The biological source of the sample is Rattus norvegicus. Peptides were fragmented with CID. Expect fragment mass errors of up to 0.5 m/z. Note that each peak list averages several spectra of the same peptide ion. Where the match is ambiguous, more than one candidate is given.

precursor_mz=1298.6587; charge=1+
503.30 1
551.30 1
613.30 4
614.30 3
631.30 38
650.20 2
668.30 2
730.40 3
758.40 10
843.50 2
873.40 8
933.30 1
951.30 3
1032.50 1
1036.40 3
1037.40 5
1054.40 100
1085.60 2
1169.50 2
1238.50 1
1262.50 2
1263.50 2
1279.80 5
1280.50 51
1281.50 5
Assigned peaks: 631.30 is y6; 730.40 is y7; 1054.40 is y10; 668.30 is b6; 1280.50 is p-H2O
Putative IDs:
* EDPNLVPSVSNK - 0.99
Mods: none | Monoisotopic mass: 1297.6514 Da | Share of listed intensity explained: 76% | Source protein: Cytochrome c oxidase subunit 5B, mitochondrial (Cox5b, P12075) | Residues: 75-86 | Stretches of unproven order: E1-D2, P3-L5, P7-K12